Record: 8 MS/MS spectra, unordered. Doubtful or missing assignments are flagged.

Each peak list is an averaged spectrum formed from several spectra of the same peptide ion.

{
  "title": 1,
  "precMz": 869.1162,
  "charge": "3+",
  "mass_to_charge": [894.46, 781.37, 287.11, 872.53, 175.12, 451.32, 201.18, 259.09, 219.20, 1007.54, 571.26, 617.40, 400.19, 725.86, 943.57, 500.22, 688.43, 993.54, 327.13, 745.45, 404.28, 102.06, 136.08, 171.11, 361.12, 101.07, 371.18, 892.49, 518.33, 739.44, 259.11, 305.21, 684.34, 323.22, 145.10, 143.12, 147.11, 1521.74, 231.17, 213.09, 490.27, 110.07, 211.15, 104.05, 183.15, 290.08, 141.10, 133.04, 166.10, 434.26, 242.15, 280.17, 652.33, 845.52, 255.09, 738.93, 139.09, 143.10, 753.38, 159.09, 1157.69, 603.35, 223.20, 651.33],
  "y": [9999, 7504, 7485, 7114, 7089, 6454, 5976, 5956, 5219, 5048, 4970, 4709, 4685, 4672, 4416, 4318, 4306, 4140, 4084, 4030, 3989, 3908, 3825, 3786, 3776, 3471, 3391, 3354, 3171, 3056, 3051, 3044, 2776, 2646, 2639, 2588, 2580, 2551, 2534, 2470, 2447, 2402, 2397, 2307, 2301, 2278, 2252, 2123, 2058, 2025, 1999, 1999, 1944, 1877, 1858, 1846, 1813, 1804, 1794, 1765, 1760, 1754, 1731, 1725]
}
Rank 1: [+304.2054]-VNVAGM[+15.9949]TPDNMAPLC[+57.0215]EAIVAVL (confidence 0.90)
Marked peaks:
617.40,b3
688.43,b4
993.54,b7
745.45,b5
404.28,b1
102.06,immonium E
892.49,b6
518.33,b2
305.21,whole tag
1521.74,b12
231.17,y2
104.05,immonium M
133.04,immonium C(cam)

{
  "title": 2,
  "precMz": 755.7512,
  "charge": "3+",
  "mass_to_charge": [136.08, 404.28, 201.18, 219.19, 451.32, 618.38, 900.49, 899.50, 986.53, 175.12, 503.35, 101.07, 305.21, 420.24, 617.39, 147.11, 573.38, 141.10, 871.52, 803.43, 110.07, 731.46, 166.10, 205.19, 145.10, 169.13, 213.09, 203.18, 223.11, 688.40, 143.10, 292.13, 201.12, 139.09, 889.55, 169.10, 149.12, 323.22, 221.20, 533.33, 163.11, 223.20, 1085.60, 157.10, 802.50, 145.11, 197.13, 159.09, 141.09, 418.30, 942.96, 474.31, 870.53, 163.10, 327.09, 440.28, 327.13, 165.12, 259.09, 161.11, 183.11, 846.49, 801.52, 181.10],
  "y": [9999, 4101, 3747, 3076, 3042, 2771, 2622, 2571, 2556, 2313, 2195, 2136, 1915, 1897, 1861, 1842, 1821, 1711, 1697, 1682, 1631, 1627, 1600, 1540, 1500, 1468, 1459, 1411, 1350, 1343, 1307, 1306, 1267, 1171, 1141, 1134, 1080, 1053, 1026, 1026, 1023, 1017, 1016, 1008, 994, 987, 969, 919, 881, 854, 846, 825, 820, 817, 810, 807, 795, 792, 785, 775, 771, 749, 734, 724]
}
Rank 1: [+304.2054]-VVN[+0.9840]IASYQVSPNDVVSIR (confidence 0.99)
Marked peaks:
136.08,immonium Y
404.28,b1
618.38,b3
900.49,y8 isotope
899.50,y8
986.53,y9
175.12,y1
503.35,b2
101.07,immonium Q
305.21,whole tag
573.38,y5
871.52,b6-H2O
731.46,b4
688.40,y6
889.55,b6
1085.60,y10
802.50,b5
474.31,y4
327.13,internal-PND

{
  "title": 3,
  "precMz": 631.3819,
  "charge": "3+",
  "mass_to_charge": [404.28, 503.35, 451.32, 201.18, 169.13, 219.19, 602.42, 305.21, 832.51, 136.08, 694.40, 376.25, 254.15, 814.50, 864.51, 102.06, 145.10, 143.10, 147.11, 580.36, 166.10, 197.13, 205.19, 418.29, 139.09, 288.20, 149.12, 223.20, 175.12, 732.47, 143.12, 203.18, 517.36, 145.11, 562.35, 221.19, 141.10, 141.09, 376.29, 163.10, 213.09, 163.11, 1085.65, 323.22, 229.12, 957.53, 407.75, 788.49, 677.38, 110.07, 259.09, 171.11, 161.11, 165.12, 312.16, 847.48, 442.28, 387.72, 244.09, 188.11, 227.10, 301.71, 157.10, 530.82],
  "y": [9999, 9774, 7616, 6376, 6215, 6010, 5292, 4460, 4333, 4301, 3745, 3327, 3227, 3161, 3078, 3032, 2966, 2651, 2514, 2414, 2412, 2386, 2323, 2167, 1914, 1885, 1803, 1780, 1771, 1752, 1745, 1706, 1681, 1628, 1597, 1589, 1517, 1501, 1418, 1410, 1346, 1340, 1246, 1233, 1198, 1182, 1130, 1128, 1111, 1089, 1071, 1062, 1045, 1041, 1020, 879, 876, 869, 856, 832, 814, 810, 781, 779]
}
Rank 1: [+304.2054]-VVVETPVGLNEK[+304.2054] (confidence 0.99)
Marked peaks:
404.28,b1
503.35,b2
451.32,y1
602.42,b3
305.21,whole tag
832.51,b5
694.40,y3
254.15,internal-PVG
814.50,b5-H2O
864.51,y5
102.06,immonium E
580.36,y2
562.35,y2-H2O
376.29,a1
1085.65,b8
677.38,y3-NH3
847.48,y5-NH3
530.82,y7 2+

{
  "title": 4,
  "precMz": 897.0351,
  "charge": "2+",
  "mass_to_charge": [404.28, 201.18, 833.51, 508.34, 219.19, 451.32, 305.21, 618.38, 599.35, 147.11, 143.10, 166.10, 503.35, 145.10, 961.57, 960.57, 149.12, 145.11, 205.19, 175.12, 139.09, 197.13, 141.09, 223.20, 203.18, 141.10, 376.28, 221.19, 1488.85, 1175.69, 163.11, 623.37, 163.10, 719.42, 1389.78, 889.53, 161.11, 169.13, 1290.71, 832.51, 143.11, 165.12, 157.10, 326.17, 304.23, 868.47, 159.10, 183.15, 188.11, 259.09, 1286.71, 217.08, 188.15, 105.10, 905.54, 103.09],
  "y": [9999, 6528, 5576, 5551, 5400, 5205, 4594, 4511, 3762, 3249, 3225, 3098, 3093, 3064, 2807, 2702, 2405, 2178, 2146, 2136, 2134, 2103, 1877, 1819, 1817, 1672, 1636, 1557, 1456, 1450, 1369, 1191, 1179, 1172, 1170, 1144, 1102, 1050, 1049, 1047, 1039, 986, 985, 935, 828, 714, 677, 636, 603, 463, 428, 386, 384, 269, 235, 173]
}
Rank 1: [+304.2054]-VVN[+0.9840]TLGAPIDGK[+304.2054] (confidence 0.99)
Marked peaks:
404.28,b1
833.51,y5
508.34,y2
451.32,y1
305.21,whole tag
618.38,b3
503.35,b2
961.57,y7
960.57,b7
376.28,a1
1175.69,y9
623.37,y3
719.42,b4
1389.78,y11
889.53,b6
1290.71,y10
832.51,b5
326.17,internal-PID
217.08,internal-N[+0.9840]T

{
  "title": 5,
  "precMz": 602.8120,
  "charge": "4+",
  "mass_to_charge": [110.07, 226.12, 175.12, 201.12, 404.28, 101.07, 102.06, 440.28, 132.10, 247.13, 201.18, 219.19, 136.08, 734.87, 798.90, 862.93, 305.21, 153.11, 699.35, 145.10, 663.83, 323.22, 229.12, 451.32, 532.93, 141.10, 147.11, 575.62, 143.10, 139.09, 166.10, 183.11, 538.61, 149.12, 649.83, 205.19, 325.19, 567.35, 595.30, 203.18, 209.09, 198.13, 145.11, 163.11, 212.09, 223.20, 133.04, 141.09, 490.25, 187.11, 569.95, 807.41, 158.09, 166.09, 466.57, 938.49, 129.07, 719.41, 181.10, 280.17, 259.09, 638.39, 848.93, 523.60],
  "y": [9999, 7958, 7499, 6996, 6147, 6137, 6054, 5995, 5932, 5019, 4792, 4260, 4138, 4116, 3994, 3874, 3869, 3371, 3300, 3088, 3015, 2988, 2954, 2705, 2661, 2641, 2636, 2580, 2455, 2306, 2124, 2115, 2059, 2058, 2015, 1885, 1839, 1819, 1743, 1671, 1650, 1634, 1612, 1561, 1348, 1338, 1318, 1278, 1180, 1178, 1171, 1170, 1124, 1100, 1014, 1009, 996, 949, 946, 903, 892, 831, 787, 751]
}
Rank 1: [+304.2054]-VYAGNEHNHAAQQPQVLDI (confidence 0.99)
Marked peaks:
110.07,immonium H
404.28,b1
101.07,immonium Q
102.06,immonium E
132.10,y1
247.13,y2
136.08,immonium Y
734.87,b11 2+
798.90,b12 2+
862.93,b13 2+
305.21,whole tag
699.35,b10 2+
663.83,b9 2+
229.12,y2-H2O
532.93,b12 3+
575.62,b13 3+
325.19,internal-PQV
567.35,b2
595.30,b8 2+
490.25,b11 3+
466.57,b10 3+
938.49,b6
638.39,b3

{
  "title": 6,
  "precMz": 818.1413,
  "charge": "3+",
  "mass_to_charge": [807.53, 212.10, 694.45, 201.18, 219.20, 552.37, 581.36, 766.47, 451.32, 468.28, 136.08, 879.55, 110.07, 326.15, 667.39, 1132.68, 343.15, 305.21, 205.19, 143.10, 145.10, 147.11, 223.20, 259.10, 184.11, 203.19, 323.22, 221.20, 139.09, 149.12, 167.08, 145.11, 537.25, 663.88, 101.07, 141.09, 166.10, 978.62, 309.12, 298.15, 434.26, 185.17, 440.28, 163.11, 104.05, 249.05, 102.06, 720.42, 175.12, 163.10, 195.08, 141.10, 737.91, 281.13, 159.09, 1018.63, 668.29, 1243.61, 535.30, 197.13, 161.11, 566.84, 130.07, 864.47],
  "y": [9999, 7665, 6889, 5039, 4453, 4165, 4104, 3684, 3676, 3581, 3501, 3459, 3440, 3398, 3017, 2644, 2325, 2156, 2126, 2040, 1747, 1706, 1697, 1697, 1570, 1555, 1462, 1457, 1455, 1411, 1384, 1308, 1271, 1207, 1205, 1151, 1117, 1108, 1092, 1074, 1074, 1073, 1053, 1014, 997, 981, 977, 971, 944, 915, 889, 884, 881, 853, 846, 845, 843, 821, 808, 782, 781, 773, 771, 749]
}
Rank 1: [+304.2054]-YLLLPNNPNMVIVDTK[+304.2054] (confidence 0.99)
Marked peaks:
807.53,b4
212.10,internal-PN
694.45,b3
552.37,y2
581.36,b2
766.47,y4
451.32,y1
468.28,b1
136.08,immonium Y
879.55,y5
326.15,internal-PNN
667.39,y3
1132.68,b7
343.15,internal-PNM
305.21,whole tag
184.11,internal-PN-CO
537.25,internal-PNNPN
978.62,y6
440.28,y5 2+
104.05,immonium M
1018.63,b6
668.29,internal-PNNPNM

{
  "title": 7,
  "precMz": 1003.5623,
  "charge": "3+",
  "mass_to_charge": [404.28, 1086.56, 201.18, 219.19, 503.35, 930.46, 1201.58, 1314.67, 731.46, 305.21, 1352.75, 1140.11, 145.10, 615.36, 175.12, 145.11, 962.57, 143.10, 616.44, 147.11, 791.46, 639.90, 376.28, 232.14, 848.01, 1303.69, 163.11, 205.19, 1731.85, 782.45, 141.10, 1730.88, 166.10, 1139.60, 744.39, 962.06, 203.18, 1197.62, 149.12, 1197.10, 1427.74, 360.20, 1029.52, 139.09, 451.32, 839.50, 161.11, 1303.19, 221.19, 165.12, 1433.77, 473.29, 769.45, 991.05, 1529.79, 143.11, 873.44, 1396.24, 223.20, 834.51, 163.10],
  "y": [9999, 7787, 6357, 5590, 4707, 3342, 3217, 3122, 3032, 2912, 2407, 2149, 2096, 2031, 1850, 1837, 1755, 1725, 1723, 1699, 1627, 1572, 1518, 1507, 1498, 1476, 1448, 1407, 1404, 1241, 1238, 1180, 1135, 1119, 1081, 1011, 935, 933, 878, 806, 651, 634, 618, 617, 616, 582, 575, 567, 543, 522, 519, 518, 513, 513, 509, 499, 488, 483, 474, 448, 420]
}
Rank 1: [+304.2054]-VVIN[+0.9840]K[+304.2054]DTTTIIDGVGEEAAIQGR (confidence 0.99)
Marked peaks:
404.28,b1
1086.56,y11
503.35,b2
930.46,y9
1201.58,y12
1314.67,y13
731.46,b4
305.21,whole tag
1140.11,y19 2+ isotope
615.36,y6
175.12,y1
962.57,b12 2+ isotope
616.44,b3
791.46,b9 2+
639.90,b6 2+
376.28,a1
232.14,y2
848.01,b10 2+
1303.69,y22 2+ isotope
782.45,b9-H2O 2+
1730.88,y17
1139.60,y19 2+
744.39,y7
962.06,b12 2+
1197.62,y20 2+ isotope
1197.10,y20 2+
1427.74,y14
360.20,y3
1029.52,y10
839.50,b10-NH3 2+
1303.19,y22 2+
473.29,y4
873.44,y8

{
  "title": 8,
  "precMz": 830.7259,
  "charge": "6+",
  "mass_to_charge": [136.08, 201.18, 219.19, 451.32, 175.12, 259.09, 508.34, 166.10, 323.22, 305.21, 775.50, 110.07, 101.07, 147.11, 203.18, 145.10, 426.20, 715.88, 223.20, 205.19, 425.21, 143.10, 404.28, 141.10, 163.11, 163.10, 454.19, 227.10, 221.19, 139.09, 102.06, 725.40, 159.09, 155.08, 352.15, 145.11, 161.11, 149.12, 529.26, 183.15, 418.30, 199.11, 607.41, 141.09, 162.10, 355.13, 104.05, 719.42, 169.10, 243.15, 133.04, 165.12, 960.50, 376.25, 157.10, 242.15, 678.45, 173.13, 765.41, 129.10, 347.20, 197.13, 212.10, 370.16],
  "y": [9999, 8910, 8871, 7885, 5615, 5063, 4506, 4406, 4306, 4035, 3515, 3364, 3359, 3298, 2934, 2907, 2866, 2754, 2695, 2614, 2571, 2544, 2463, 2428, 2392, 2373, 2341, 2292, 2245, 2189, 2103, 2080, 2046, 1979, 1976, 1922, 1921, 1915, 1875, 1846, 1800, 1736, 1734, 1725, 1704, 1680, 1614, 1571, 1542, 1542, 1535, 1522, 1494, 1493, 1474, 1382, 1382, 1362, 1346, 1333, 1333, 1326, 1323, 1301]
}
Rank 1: [+304.2054]-VSIDTSSLQYEN[+0.9840]DDLMRPDFN[+0.9840]NDDYAIAC[+57.0215]C[+57.0215]VSPM[+15.9949]IVGK[+304.2054] (confidence 0.30) or [+304.2054]-VSIDTSSLQYEN[+0.9840]DDLM[+15.9949]RPDFNN[+0.9840]DDYAIAC[+57.0215]C[+57.0215]VSPMIVGK[+304.2054] (confidence 0.10) or [+304.2054]-VSIDTSSLQYEN[+0.9840]DDLM[+15.9949]RPDFN[+0.9840]NDDYAIAC[+57.0215]C[+57.0215]VSPMIVGK[+304.2054] (confidence 0.10) or [+304.2054]-VSIDTSSLQYENDDLM[+15.9949]RPDFN[+0.9840]N[+0.9840]DDYAIAC[+57.0215]C[+57.0215]VSPMIVGK[+304.2054] (confidence 0.10) or another sequence or form (confidence 0.40)
Marked peaks, assuming the first:
136.08,immonium Y
451.32,y1
508.34,y2
305.21,whole tag
101.07,immonium Q
404.28,b1
102.06,immonium E
607.41,y3
104.05,immonium M
719.42,b4
133.04,immonium C(cam)

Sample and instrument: organism=Escherichia coli. Peptide fragmentation: HCD.